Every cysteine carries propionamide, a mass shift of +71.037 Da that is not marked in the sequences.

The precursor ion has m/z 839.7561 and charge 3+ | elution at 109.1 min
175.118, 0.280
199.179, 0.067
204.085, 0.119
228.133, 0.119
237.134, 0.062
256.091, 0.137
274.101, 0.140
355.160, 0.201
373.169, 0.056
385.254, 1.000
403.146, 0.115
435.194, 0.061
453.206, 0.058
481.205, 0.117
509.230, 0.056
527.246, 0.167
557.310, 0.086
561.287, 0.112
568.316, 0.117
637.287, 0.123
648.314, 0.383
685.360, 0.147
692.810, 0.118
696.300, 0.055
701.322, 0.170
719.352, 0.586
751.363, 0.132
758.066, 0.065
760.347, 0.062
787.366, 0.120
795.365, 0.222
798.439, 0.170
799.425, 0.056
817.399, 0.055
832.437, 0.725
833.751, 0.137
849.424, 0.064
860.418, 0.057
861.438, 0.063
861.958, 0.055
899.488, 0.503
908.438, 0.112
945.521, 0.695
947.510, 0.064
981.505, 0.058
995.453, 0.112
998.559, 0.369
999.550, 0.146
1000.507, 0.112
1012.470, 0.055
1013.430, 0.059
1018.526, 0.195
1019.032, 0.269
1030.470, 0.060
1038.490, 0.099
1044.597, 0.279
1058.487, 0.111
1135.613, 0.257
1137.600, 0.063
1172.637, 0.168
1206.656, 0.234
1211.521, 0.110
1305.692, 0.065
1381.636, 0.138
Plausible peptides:
#1 EDVHSQVICEVAHVTLQGDPLR with an M+1 precursor, highly likely, 90%
Share of listed intensity explained: 43%
Precursor neutral mass: 2516.246 Da (M+1 peak)
Order not fixed by the main ion series: E1-D2, V3-H4, S5-Q6, C9-E10, G18-D19, P20-L21
Identified fragments:
175.118	y1
385.254	y3
453.206	a4
481.205	b4
557.310	y5
568.316	y10²⁺
685.360	y6
696.300	b6
758.066	y20³⁺
795.365	b7
798.439	y7
833.751	precursor-NH3³⁺
861.438	y15²⁺
899.488	y8
908.438	b8
998.559	y9
1018.526	y18²⁺
1019.032	y18²⁺ isotope
1135.613	y10
1206.656	y11
1211.521	b10
1381.636	b12

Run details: Species sampled: Homo sapiens. Recorded for this sample: material: brain tissue, Brodmann area 39; extract: sarkosyl-insoluble fraction; clinical group: corticobasal degeneration. Protein digestion was performed with trypsin. Instrument and fragmentation method: Q Exactive HF, HCD.